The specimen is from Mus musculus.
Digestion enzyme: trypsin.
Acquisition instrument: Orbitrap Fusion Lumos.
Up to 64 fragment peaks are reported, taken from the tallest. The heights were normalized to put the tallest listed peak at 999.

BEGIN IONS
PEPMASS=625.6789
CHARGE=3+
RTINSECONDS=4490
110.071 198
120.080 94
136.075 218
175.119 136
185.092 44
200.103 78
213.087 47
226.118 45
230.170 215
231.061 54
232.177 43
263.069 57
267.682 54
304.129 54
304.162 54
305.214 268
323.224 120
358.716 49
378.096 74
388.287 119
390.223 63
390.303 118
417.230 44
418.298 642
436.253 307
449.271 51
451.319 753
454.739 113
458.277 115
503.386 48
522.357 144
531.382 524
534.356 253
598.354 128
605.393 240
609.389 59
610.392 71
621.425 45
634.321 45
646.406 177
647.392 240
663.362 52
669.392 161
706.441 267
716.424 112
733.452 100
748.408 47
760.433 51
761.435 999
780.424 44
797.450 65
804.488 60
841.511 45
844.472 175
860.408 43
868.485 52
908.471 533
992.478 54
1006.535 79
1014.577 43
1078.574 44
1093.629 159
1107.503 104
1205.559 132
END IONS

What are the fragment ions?
- y1 +K[TMTpro], 451.319
- y2 +M[Oxidation], 598.354
- y3 +A, 669.392
- y4 +Q, 797.450
- y5 +A, 868.485
- b1 +[TMTpro]-L, 418.298
- b2 +I, 531.382
- b3 +D, 646.406
- b4 +D, 761.435
- b5 +M[Oxidation], 908.471
- b7 +VA, 1078.574
- y2-CH4SO, 534.356
- y3-CH4SO, 605.393
- y4-CH4SO, 733.452
- y4-NH3, 780.424
- y5-CH4SO, 804.488
- b5-CH4SO, 844.472
- b7-CH4SO, 1014.577
- a1, 390.303
- a2, 503.386
- internal AQ, 200.103
- internal DD, 231.061
- internal DM[Oxidation], 263.069
- internal DDM[Oxidation], 378.096
- intact tag, 305.214

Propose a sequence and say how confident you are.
{"[TMTpro]-LIDDM[Oxidation]VAQAM[Oxidation]K[TMTpro]": "confident"}

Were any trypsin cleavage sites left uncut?
No site was missed.